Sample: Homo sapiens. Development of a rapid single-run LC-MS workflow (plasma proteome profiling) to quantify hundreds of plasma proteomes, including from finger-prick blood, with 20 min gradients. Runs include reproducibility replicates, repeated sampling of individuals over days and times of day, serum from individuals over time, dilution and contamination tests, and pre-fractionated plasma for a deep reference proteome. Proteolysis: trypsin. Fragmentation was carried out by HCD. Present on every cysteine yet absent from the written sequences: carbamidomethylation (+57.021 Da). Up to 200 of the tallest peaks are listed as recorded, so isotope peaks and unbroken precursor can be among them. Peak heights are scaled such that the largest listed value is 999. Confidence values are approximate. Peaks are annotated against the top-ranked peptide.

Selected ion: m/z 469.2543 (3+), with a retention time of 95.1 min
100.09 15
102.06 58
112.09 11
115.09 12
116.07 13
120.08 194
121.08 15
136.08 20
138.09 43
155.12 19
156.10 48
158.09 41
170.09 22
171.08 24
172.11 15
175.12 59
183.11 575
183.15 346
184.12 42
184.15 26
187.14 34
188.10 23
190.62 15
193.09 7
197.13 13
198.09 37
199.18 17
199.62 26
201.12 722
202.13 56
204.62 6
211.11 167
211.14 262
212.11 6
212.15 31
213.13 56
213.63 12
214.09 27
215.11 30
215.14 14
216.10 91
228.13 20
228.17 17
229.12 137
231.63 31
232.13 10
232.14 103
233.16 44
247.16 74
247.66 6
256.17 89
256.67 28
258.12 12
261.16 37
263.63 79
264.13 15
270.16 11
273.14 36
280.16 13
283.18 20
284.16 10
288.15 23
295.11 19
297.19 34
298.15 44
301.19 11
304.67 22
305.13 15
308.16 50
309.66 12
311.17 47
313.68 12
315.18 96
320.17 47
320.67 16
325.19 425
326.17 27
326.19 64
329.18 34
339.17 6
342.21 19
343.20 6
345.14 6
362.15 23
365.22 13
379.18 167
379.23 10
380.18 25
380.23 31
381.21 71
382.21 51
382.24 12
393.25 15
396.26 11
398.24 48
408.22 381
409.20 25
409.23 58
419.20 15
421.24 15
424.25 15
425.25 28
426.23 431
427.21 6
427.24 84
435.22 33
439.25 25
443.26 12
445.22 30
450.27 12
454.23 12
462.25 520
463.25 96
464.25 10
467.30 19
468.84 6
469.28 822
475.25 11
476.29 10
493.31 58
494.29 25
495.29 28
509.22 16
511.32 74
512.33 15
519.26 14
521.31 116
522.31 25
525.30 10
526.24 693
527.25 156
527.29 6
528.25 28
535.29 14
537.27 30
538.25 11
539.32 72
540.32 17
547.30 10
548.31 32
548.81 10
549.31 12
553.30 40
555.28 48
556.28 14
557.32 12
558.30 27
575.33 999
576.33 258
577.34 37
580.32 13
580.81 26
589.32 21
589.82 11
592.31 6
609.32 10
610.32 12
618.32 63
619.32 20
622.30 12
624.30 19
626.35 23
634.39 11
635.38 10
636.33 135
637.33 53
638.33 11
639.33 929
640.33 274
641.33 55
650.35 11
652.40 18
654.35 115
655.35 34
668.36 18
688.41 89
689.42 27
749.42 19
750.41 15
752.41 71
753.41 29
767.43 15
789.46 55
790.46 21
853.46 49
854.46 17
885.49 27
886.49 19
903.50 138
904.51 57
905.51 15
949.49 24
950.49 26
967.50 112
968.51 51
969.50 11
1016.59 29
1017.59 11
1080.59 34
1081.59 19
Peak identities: a1 (102.06); immonium R-17 (112.09); immonium F (120.08); immonium F 13C (121.08); y1-17 (158.09); y1 (175.12); a2 (201.12); a2 13C (202.13); b2-18 (211.11); b2-18 13C (212.11); y2-17 (215.11); b2 (229.12); y4-64^2 (231.63); y4-64^2 13C (232.13); y2 (232.14); y4^2 (263.63); y4^2 13C (264.13); b3-18 (308.16); int. LNT-18 (311.17); y3-64 (315.18); y5^2 (320.17); y5^2 13C (320.67); int. PLN (325.19); b3 (326.17); int. PLN 13C (326.19); int. LNT (329.18); y3-17 (362.15); y3 (379.18); y3 13C (380.18); b4-18 (421.24); int. VPLN (424.25); int. PLNT (426.23); int. PLNT 13C (427.24); b4 (439.25); y4-64 (462.25); y4-64 13C (463.25); y4-64 13C2 (464.25); y8-18^2 (475.25); y4-17 (509.22); a5 (525.30); y4 (526.24); y4 13C (527.25); y4 13C2 (528.25); b5-18 (535.29); int. PLNTI (539.32); int. PLNTI 13C (540.32); b5 (553.30); y10-64^2 (557.32); y5-64 (575.33); y5-64 13C (576.33); y5-64 13C2 (577.34); y10-18^2 (580.32); y10-17^2 (580.81); y10^2 (589.32); y10^2 13C (589.82); y5-17 (622.30); a6 (626.35); b6-18 (636.33); y5 (639.33); y5 13C (640.33); y5 13C2 (641.33); int. PLNTII (652.40); b6 (654.35); b6 13C (655.35); y6-64 (688.41); y6-64 13C (689.42); b7-18 (749.42); b7-17 (750.41); y6 (752.41); y6 13C (753.41); b7 (767.43); y7-64 (789.46); y7-64 13C (790.46); y7 (853.46); y7 13C (854.46); y8-64 (903.50); y8-64 13C (904.51); y8-64 13C2 (905.51); y8-18 (949.49); y8-18 13C (950.49); y8 (967.50); y8 13C (968.51); y8 13C2 (969.50); y9-64 (1016.59); y9-64 13C (1017.59); y9 (1080.59); y9 13C (1081.59)
Best candidate: EVPLNTIIFM[Oxidation]GR (0.99)
Modified residues: oxidation on M10
Intensity explained: 64%
Bonds covered: 10 of 11
Protein: Antithrombin-III (SERPINC1, P01008)
Stretches of unproven order: E1-V2